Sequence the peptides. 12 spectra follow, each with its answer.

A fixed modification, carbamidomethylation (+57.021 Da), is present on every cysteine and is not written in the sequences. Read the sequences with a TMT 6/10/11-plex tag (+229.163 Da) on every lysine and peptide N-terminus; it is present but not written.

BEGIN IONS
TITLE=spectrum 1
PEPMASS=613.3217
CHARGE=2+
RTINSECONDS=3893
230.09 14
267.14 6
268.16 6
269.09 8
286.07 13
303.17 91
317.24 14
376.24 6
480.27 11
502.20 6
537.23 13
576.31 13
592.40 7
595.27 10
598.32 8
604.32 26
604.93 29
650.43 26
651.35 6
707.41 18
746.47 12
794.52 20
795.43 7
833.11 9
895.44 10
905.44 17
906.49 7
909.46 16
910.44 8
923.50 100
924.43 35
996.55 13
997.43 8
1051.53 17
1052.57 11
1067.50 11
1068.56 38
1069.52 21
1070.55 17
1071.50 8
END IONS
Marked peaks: 303.17 = y2, 576.31 = y5, 746.47 = y7, 909.46 = y8, 317.24 = b1, 480.27 = b2, 537.23 = b3, 650.43 = b4, 707.41 = b5, 794.52 = b6, 923.50 = b7, 1051.53 = b8, 502.20 = y4-NH3, 905.44 = b7-H2O, 604.32 = precursor-H2O(2+), 651.35 = b4 isotope, 795.43 = b6 isotope, 910.44 = y8 isotope, 924.43 = b7 isotope, 1052.57 = b8 isotope
Proposed peptide: SYGLGSEQR
Reliability: near certain, 99%
Mods: only the fixed ones | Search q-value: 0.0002

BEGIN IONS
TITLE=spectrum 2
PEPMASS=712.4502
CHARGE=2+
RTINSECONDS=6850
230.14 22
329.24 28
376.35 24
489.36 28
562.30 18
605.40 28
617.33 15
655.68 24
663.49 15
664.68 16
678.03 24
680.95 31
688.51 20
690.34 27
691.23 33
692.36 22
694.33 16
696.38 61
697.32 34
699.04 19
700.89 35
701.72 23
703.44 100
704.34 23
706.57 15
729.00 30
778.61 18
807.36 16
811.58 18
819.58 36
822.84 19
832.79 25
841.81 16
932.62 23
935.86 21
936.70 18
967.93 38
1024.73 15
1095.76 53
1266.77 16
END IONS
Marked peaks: 376.35 = y1, 489.36 = y2, 617.33 = y3, 819.58 = y5, 932.62 = y6, 1095.76 = y7, 329.24 = b1, 605.40 = b3, 706.57 = b4, 688.51 = b4-H2O, 703.44 = precursor-H2O(2+)
Proposed peptide: VYLTTQLK
Reliability: near certain, 99%
Mods: only the fixed ones | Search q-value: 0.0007

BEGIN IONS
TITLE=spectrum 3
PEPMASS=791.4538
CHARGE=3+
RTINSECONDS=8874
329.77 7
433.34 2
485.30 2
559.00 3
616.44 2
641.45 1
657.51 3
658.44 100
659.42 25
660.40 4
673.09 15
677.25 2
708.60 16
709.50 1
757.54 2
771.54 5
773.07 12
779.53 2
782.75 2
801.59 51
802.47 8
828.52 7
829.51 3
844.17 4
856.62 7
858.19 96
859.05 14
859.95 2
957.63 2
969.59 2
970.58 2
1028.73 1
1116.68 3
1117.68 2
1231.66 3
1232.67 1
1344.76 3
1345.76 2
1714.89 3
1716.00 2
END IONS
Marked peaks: 771.54 = y6, 828.52 = y7, 1231.66 = b7, 1344.76 = b8, 673.09 = b8(2+), 773.07 = b10(2+), 801.59 = b11(2+), 1116.68 = a6, 658.44 = y5 or b4, 858.19 = y13(2+) or b12(2+), 829.51 = y7 isotope, 1232.67 = b7 isotope, 1345.76 = b8 isotope
Proposed peptide: DLLSKESLLSGIPEEQR
Reliability: near certain, 99%
Mods: only the fixed ones | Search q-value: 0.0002

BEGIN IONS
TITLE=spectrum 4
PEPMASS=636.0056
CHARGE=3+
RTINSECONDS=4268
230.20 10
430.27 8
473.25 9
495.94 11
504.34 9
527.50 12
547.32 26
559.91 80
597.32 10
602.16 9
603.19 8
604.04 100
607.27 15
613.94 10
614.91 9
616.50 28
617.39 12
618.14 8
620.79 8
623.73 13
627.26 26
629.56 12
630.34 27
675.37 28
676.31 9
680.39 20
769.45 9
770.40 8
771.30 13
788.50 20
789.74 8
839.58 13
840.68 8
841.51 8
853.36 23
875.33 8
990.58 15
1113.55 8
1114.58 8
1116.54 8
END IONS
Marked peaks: 547.32 = y3, 675.37 = y4, 788.50 = y5, 527.50 = y7(2+), 853.36 = b6, 990.58 = b7, 495.94 = b7(2+), 559.91 = b8(2+), 616.50 = b9(2+), 680.39 = b10(2+), 607.27 = b9-H2O(2+) or a4, 630.34 = precursor-H2O(3+), 676.31 = y4 isotope
Proposed peptide: QGGYSMHQLQGNK
Reliability: very likely, 90%
Mods: only the fixed ones | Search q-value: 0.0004

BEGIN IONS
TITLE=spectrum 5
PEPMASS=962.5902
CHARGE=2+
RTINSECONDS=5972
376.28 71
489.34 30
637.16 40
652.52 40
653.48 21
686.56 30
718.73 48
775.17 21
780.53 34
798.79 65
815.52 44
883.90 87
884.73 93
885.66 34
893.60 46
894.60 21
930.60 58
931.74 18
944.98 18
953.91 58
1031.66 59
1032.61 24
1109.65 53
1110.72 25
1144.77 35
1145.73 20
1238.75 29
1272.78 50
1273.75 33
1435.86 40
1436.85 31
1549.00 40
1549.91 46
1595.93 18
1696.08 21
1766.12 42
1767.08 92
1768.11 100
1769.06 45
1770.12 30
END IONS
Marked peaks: 376.28 = y1, 489.34 = y2, 652.52 = y3, 780.53 = y4, 893.60 = y5, 1109.65 = y7, 1238.75 = y8, 1595.93 = y9, 798.79 = y9(2+), 686.56 = b2, 815.52 = b3, 1031.66 = b5, 1144.77 = b6, 1272.78 = b7, 637.16 = b7(2+), 1435.86 = b8, 1549.00 = b9, 775.17 = b9(2+), 953.91 = precursor-H2O(2+), 653.48 = y3 isotope, 894.60 = y5 isotope, 1032.61 = b5 isotope, 1110.72 = y7 isotope, 1145.73 = b6 isotope, 1273.75 = b7 isotope, 1436.85 = b8 isotope, 1549.91 = b9 isotope
Proposed peptide: VKESEIQYLK
Reliability: near certain, 99%
Mods: only the fixed ones | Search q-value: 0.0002

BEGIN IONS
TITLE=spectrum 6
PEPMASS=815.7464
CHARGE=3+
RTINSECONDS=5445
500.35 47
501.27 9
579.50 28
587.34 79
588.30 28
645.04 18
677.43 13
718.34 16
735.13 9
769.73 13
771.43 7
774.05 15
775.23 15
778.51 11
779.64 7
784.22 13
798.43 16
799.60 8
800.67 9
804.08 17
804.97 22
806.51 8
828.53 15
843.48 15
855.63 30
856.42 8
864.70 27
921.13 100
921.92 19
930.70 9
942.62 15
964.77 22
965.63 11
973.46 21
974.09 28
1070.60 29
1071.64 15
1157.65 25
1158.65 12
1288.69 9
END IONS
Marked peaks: 500.35 = y4, 718.34 = y6, 1288.69 = y12, 645.04 = y12(2+), 843.48 = b5, 942.62 = b6, 1070.60 = b7, 1157.65 = b8, 579.50 = b8(2+), 677.43 = b10(2+), 735.13 = b11(2+), 778.51 = b12(2+), 864.70 = b14(2+), 973.46 = b16(2+), 804.97 = b13-H2O(2+), 855.63 = b14-H2O(2+), 587.34 = y5 or b3, 921.13 = b15-H2O(2+) or y17-H2O(2+), 501.27 = y4 isotope, 1158.65 = b8 isotope
Proposed peptide: QQTQQVQSPVDSATMSPVER
Reliability: very likely, 90%
Mods: only the fixed ones | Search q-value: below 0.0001

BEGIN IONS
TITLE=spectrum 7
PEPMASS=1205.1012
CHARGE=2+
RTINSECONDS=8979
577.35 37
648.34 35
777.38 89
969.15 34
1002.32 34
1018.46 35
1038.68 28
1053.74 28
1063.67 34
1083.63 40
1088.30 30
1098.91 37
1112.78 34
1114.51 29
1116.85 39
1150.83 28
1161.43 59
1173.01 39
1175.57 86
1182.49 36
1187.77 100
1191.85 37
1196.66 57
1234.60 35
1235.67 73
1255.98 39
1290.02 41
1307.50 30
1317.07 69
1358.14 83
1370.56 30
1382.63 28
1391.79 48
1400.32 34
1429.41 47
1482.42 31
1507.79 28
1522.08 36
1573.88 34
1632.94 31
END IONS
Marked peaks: 1175.57 = y10, 1391.79 = y12, 1632.94 = y14, 577.35 = b3, 648.34 = b4, 777.38 = b5, 1018.46 = b7, 1234.60 = b9
Proposed peptide: EAFAELQTDINELTSDLDR
Reliability: very likely, 90%
Mods: only the fixed ones | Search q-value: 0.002

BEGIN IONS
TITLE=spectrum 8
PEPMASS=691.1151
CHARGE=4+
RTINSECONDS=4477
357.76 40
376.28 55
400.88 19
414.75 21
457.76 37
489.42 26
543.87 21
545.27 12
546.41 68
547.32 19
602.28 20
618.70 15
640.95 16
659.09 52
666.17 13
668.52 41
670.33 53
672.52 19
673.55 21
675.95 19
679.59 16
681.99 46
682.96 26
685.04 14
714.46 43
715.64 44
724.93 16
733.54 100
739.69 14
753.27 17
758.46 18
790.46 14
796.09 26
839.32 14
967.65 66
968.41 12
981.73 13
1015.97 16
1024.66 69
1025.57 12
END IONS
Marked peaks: 376.28 = y1, 489.42 = y2, 546.41 = y3, 714.46 = y5, 357.76 = y5(2+), 414.75 = y6(2+), 981.73 = y20(2+), 672.52 = b6, 400.88 = b8(2+), 640.95 = b14(2+), 967.65 = b22(2+), 1024.66 = b23(2+), 1015.97 = b23-NH3(2+) or b23-H2O(2+), 547.32 = y3 isotope
Proposed peptide: ASAAAAAGGGATGHPGGGQGAENPAGLK
Reliability: very likely, 90%
Mods: only the fixed ones | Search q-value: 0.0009

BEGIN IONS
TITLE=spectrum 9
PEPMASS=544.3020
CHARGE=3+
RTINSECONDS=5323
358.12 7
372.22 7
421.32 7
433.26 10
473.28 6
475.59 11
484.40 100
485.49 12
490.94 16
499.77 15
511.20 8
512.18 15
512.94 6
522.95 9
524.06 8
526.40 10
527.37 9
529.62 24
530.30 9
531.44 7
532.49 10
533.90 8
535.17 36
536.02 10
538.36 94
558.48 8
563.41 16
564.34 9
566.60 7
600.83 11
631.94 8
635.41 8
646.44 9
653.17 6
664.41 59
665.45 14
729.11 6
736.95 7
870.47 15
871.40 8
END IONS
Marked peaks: 421.32 = y3, 558.48 = y4, 870.47 = y7, 484.40 = y8(2+), 563.41 = b3, 664.41 = b4, 729.11 = b11(2+), 646.44 = b4-H2O, 535.17 = y9(2+) or a3, 538.36 = precursor-H2O(3+), 665.45 = b4 isotope, 871.40 = y7 isotope
Proposed peptide: SFVTPPQSHFVR
Reliability: near certain, 98%
Mods: only the fixed ones | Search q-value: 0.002

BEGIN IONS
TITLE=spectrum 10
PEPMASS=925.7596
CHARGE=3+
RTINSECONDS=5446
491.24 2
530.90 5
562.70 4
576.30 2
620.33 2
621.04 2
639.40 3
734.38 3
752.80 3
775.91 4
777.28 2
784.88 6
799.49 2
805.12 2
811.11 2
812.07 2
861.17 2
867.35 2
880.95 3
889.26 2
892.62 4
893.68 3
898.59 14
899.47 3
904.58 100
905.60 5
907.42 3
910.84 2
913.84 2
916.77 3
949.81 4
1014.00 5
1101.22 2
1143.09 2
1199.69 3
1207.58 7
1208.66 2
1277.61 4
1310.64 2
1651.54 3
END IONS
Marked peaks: 491.24 = y4, 620.33 = y5, 784.88 = y11(2+), 576.30 = b3, 1207.58 = b9, 1651.54 = b13, 775.91 = y11-H2O(2+), 1208.66 = b9 isotope
Proposed peptide: SQMTQEASDEAEDM(+15.99)KEAMNR
Reliability: very likely, 85%
Mods: oxidation on M14 | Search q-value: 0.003

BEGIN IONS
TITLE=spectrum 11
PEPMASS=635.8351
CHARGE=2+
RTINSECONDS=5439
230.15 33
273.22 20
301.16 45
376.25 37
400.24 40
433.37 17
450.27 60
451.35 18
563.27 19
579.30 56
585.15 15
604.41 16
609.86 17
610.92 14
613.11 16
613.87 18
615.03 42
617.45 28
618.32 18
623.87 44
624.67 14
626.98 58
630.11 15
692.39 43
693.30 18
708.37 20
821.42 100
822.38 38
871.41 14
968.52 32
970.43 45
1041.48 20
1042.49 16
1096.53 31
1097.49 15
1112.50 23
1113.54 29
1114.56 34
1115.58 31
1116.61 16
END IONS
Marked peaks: 450.27 = y3, 579.30 = y4, 708.37 = y5, 871.41 = y6, 970.43 = y7, 301.16 = b1, 400.24 = b2, 563.27 = b3, 692.39 = b4, 821.42 = b5, 968.52 = b6, 1096.53 = b7, 273.22 = a1, 626.98 = precursor-H2O(2+), 451.35 = y3 isotope, 693.30 = b4 isotope, 822.38 = b5 isotope, 1097.49 = b7 isotope
Proposed peptide: AVYEEFQR
Reliability: near certain, 99%
Mods: only the fixed ones | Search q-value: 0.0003

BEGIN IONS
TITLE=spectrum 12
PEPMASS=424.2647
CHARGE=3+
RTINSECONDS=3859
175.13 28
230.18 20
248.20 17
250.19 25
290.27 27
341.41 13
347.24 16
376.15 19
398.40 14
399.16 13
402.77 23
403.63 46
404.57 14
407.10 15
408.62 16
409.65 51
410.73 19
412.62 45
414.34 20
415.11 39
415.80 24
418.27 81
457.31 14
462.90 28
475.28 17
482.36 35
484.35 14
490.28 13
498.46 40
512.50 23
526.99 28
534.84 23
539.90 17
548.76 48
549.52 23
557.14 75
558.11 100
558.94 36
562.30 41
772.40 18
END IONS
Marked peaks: 175.13 = y1, 347.24 = y3, 475.28 = y4, 562.30 = y5, 772.40 = y7, 250.19 = b2(2+), 462.90 = b6(2+), 498.46 = b7(2+), 548.76 = b8(2+), 482.36 = b2-NH3, 539.90 = b8-H2O(2+), 418.27 = precursor-H2O(3+)
Proposed peptide: IRPLSQATR
Reliability: near certain, 99%
Mods: only the fixed ones | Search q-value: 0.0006

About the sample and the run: Source organism: Homo sapiens. The sample was digested using trypsin. The fragmentation method was CID, and the measurements were made on Orbitrap Fusion. Fragment tolerance: 0.5 m/z.